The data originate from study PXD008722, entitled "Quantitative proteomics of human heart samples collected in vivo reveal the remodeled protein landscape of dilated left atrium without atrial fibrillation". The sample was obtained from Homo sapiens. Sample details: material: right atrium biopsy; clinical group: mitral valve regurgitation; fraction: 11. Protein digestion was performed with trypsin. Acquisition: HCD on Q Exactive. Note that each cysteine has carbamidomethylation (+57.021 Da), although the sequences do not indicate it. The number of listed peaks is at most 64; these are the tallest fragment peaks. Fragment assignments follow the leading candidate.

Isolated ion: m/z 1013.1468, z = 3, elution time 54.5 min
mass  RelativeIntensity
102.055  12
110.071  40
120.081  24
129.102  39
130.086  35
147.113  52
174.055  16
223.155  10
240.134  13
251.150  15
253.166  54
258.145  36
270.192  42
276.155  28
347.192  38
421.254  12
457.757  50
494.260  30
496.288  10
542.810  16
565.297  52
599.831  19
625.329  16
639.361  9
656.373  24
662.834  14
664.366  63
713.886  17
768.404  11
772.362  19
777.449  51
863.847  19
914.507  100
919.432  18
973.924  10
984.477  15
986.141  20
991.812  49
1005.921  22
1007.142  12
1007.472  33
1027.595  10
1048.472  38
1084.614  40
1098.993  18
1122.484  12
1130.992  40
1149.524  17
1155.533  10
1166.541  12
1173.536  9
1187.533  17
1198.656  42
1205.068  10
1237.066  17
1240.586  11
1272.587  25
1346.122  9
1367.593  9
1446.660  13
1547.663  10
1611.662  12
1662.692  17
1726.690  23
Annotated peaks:
- y(1) +K, 147.113
- y(2) +E, 276.155
- y(3) +A, 347.192
- y(4) +F, 494.260
- y(5) +A, 565.297
- y(6) +V, 664.366
- y(7) +I, 777.449
- y(8) +H, 914.507
- y(8)(2+), 457.757
- y(9) +I, 1027.595
- y(10) +G, 1084.614
- y(10)(2+), 542.810
- y(11) +N, 1198.656
- y(11)(2+), 599.831
- y(12)(2+) +L, 656.373
- y(13)(2+) +D, 713.886
- b(2) +LR, 270.192
- b(4) +PE, 496.288
- b(5) +E, 625.329
- b(6) +M(+15.99), 772.362
- b(7) +F, 919.432
- b(8) +E, 1048.472
- b(9) +T, 1149.524
- b(10) +W(+31.99), 1367.593
- b(12) +ED, 1611.662
- b(13) +D, 1726.690
- b(13)(2+), 863.847
- b(16)(2+) +LNG, 1005.921
- b(18)(2+) +IH, 1130.992
- b(19)(2+) +I, 1187.533
- b(20)(2+) +V, 1237.066
- b(21)(2+) +A, 1272.587
- b(22)(2+) +F, 1346.122
- y(1)-18, 129.102
- y(1)-17, 130.086
- y(2)-18, 258.145
- b(2)-17, 253.166
- b(4)-17(2+), 240.134
- b(8)-64, 984.477
- b(12)-64, 1547.663
- b(13)-64, 1662.692
- b(18)-17(2+), 1122.484
- p-64(3+), 991.812
- p-18(3+), 1007.142
- p-17(3+), 1007.472
- internal-IH-28, 223.155
- internal-IH, 251.150
- internal-GIHI, 421.254
- immonium E, 102.055
- immonium H, 110.071
- immonium F, 120.081
Putative peptide: LRPEEM(+15.99)FETW(+31.99)EDDLNGIHIVAFAEK (confidence 0.90)
Modifications: oxidation on M6 and dioxidation on W10; Molecular formula: C135H201N33O45S; Precursor error: +0.4 ppm; Bond coverage: 21 of 24; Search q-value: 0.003; Protein's organism: Homo sapiens; Measured neutral mass: 3036.419 Da; Order not shown by the fragments: L1-R2, P3-E4, E11-D12